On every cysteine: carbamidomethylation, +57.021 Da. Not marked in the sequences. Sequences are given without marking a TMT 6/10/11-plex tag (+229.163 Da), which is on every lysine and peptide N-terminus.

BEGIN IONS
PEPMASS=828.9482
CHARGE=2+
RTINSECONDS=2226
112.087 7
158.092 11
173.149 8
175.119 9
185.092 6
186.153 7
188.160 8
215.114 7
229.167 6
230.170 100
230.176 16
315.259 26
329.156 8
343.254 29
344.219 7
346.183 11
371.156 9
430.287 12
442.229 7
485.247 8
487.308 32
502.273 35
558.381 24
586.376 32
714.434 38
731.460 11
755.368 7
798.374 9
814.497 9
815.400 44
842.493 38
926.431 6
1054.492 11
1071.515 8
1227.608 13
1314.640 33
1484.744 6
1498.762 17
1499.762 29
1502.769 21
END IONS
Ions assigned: 175.12 (y1); 346.18 (y4); 502.27 (y6); 815.40 (y9); 1071.52 (y11); 1227.61 (y13); 1314.64 (y14); 343.25 (b1); 430.29 (b2); 487.31 (b3); 586.38 (b4); 714.43 (b5); 842.49 (b6); 158.09 (y1-NH3); 215.11 (y2-NH3); 329.16 (y4-NH3); 485.25 (y6-NH3); 798.37 (y9-NH3); 926.43 (y10-NH3); 1054.49 (y11-NH3); 315.26 (a1); 558.38 (a4); 814.50 (a6); 185.09 (int. PS); 371.16 (int. PSEG); 112.09 (immonium R-NH3); 230.17 (intact tag)
Rank 1: LSGVQQPSEGVGGGR [almost certain]
Precursor error: +1.5 ppm
Share of listed intensity explained: 79%
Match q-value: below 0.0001
Organism: Homo sapiens

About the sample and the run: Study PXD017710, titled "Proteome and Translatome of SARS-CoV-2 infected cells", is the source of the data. This one is from Homo sapiens. Human cells were infected with SARS-CoV-2 and their proteome and translatome were profiled at 2, 6, 10 and 24 hours after infection. Samples were multiplexed with TMT labelling, with a bridge channel of control sample, and the pooled multiplex was fractionated by high-pH reversed-phase chromatography. Experimental condition: run type: fraction series; material: cells; fraction: 4. The protease here was trypsin. Recorded with HCD fragmentation (instrument: Q Exactive HF).